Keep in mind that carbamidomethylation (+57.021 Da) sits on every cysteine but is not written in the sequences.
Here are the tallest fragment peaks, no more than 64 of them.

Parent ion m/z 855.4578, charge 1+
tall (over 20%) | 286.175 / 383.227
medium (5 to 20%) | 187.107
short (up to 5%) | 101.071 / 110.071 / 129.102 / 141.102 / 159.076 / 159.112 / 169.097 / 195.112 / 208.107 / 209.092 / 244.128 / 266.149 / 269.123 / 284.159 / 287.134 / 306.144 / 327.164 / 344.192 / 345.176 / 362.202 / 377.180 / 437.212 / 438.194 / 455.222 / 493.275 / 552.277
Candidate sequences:
1. SVGTQPPAV [0.99]
Theoretical neutral mass: 854.4498 Da
Precursor error: +0.9 ppm
Explained intensity: 89%
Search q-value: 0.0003
Identified fragments:
* 383.227 = y4
* 286.175 = y3
* 187.107 = b2
* 327.164 = b4-H2O
* 266.149 = internal PPA
* 159.112 = a2
* 169.097 = internal PA
* 455.222 = b5-H2O
* 269.123 = internal GTQ-H2O
* 287.134 = internal GTQ
* 195.112 = internal PP
* 244.128 = b3
* 345.176 = b4
* 159.076 = internal GT
* 552.277 = b6-H2O
* 101.071 = imm. Q
* 141.102 = internal PA-CO

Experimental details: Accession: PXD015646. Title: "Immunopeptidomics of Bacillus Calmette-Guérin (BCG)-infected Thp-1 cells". Experimental condition: organism: Homo sapiens infected with Mycobacterium bovis BCG; strain: THP-1; material: macrophage-like cells (PMA-differentiated); treatment: infection with BCG-GFP; extract: HLA class I-bound peptides (W6/32 immunoprecipitation); fraction: pooled odd HPLC fractions. Data were acquired on peptides that had not been treated with a protease. Run on Orbitrap Fusion Lumos.